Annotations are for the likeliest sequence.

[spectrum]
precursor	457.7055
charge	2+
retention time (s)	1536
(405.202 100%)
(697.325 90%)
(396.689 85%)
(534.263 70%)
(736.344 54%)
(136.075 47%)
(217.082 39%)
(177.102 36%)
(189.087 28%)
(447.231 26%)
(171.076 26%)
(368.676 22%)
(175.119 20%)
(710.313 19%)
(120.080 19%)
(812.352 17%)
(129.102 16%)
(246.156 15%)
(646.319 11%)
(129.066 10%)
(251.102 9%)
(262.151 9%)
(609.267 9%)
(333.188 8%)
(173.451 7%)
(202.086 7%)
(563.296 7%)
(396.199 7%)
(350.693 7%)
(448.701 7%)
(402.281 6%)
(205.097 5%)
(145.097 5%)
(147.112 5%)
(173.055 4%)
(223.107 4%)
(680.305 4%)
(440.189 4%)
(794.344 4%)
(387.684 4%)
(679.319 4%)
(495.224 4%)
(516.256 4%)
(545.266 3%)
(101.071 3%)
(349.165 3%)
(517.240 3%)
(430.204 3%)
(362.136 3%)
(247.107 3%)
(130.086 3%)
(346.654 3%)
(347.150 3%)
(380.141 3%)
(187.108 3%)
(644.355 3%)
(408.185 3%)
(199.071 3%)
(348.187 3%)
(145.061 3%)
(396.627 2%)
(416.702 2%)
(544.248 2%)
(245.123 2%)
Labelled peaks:
  147.112 y1 +K
  348.187 y3 +NS
  495.224 y4 +M(+15.99)
  609.267 y5 +N
  710.313 y6 +T
  205.097 b2 +GF
  129.102 y1-H2O
  130.086 y1-NH3
  545.266 y5-CH4SO
  646.319 y6-CH4SO
  346.654 y6-H2O++
  347.150 y6-NH3++
  177.102 a2
  448.701 parent-H2O++
  120.080 imm. F
Assignment: GFTNM(+15.99)NSK
Chance of being right: 90%
Modifications: oxidation on M5; Elemental formula: C37H59N11O14S; Calculated monoisotopic mass: 913.3964 Da; Precursor error: +0.1 ppm; Bonds covered: 5 of 7; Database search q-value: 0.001; Order taken from the database: G1-F2, N6-S7
Probably mixed in: TDYSNASR, charge 2, m/z 457.20; its peaks: y1 175.119, b2 217.082, y2 262.151, y3 333.188, y4 447.231, y5 534.263, y6 697.325, y7 812.352

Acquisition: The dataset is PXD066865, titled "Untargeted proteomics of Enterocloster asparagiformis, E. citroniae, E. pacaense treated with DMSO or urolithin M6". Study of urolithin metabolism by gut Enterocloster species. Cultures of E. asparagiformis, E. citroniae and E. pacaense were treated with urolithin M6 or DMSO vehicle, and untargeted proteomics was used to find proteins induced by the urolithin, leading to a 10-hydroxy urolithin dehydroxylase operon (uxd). Sample conditions: material: cell lysate; treatment: vehicle (DMSO); time: 4 h. Digest: trypsin. Measurements were performed with Orbitrap Fusion as the instrument.